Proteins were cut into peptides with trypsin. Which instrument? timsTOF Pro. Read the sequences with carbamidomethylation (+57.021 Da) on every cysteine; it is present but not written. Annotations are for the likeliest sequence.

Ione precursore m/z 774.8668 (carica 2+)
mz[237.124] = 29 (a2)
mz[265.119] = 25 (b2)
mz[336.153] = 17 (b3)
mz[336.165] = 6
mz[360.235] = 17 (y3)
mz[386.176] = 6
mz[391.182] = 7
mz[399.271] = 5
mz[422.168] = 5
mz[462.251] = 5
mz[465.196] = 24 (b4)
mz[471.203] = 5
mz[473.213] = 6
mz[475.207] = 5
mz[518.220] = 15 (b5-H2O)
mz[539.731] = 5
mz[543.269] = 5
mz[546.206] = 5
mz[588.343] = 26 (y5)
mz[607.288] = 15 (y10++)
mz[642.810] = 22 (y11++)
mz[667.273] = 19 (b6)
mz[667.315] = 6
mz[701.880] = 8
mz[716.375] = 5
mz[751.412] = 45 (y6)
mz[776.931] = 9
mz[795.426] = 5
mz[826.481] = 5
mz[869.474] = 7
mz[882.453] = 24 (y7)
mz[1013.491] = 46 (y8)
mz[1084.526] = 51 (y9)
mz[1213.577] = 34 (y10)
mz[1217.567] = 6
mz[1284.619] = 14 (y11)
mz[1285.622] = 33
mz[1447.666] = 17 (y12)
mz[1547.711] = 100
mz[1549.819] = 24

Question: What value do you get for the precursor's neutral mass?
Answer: 1547.719 Da, the result of (m/z minus 1.00728) times 2.

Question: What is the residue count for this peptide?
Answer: It contains 13 residues.

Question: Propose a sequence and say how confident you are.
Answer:
1. TYAEAMMYLDGKR (confidence 0.99)

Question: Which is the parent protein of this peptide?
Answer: HotDog ACOT-type domain-containing protein (EDS130_LOCUS1857, A0A813NPU6, Adineta ricciae), residues 435 to 447; number of other genes with the same peptide: 11.

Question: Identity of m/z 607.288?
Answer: mz=607.288; ion=y10++; description=the last 10 residues (EAMMYLDGKR), charge 2+

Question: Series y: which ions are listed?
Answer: y3, y5, y6, y7, y8, y9, y10, y11 and y12.